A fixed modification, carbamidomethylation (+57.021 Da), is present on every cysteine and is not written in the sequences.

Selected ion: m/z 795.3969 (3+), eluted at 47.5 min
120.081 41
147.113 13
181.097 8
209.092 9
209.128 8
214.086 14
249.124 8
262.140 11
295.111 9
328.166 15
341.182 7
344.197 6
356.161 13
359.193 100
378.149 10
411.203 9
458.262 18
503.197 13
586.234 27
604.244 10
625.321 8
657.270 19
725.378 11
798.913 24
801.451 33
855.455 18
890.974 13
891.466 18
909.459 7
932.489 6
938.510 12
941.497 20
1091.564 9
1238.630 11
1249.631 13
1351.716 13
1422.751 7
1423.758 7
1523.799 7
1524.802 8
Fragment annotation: {"147.113": "y1 +K", "262.140": "y2 +D", "359.193": "y3 +P", "458.262": "y4 +V", "801.451": "y7 +PFV", "938.510": "y8 +H", "1249.631": "y11 +SSH", "625.321": "y11^2", "725.378": "y13^2 +TV", "798.913": "y14^2 +F", "855.455": "y15^2 +L", "890.974": "y16^2 +A", "941.497": "y17^2 +T", "209.092": "b2 +[-17.0265]-QP", "356.161": "b3 +F", "503.197": "b4 +M[+15.9949]", "604.244": "b5 +T", "341.182": "y3-H2O", "932.489": "y17-H2O^2", "586.234": "b5-H2O", "657.270": "b6-H2O", "181.097": "a2", "328.166": "a3", "249.124": "int(FT)", "295.111": "int(FM[+15.9949])", "344.197": "int(PFV)", "120.081": "Imm-F"}
Likeliest peptide: [-17.0265]-QPFM[+15.9949]TALFTVSSHHPFVVPDK (very strong, 99%)
Modified residues: cyclisation to pyroglutamate on the N-terminus and oxidation on M4
Elemental formula: C112H162N26O30S
Error: +0.7 ppm
Cleavages seen: 14 of 20
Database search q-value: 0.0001
Precursor neutral mass: 2383.169 Da
Residues whose order the peaks leave open: Q1-P2, T9-V10, S11-H13, P15-V17

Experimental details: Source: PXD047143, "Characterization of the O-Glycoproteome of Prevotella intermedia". Species: Prevotella intermedia ATCC 25611 = DSM 20706. Experimental condition: strain: ATCC 25611. Proteins were subjected to digestion with trypsin. Note that the instrument was Orbitrap Fusion Lumos.